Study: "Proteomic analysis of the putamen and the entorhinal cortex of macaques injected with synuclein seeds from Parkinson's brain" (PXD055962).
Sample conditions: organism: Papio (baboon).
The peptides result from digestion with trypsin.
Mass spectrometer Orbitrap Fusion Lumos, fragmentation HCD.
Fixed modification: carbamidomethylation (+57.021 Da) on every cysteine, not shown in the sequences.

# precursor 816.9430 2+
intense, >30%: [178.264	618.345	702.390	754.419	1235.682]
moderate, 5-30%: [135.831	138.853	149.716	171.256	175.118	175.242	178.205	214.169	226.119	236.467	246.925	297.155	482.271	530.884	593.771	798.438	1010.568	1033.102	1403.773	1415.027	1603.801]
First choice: GATPAPQAGKPSPGLGAR
Reliability: high, 90%
Theoretical neutral mass: 1631.8744 Da | Mass error: -1.8 ppm | Intensity explained: 55% | Cleavages seen: 5 of 17 | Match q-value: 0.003 | Observed mass: 1631.871 Da | Order not shown by the fragments: G1-T3, P4-A5, P6-Q7, A8-K10, P11-A17
Labelled peaks:
mz,ion
175.118,y1
226.119,PQ internal
297.155,APQ internal
482.271,PQAGK internal
618.345,y13++
702.390,y15++
754.419,y8
1010.568,y11
1235.682,y13
1403.773,y15